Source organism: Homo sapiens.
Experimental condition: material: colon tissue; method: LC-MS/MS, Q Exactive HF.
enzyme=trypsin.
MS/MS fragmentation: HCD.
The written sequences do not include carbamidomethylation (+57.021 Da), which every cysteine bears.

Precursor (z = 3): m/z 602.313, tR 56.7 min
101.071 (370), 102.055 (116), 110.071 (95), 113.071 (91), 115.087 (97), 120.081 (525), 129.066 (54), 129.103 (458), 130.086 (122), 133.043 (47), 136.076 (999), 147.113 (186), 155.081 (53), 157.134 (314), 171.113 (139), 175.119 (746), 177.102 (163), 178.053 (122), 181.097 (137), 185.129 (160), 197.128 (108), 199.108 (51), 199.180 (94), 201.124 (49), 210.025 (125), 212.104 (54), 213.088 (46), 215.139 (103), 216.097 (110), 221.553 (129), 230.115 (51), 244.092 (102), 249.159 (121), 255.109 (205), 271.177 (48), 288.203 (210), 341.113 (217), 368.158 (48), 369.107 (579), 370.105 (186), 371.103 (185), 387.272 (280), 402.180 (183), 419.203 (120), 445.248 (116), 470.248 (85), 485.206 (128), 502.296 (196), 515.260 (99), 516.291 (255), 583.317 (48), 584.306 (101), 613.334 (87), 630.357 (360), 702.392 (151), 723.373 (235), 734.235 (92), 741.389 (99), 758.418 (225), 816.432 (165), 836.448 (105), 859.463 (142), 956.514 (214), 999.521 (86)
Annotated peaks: 175.12 y1, 288.20 y2, 387.27 y3, 502.30 y4, 630.36 y5, 758.42 y6, 859.46 y7, 956.51 y8, 271.18 y2-NH3, 613.33 y5-NH3, 741.39 y6-NH3, 470.25 y8-NH3++, 129.10 a1, 101.07 Q immonium, 136.08 Y immonium
ID: [Carbamyl]-ISQSNYIPTQQDVLR
Chance of being right: 0.99
Cleavages seen: 8 of 14
Protein's organism: Homo sapiens
Order not shown by the fragments: I1-I7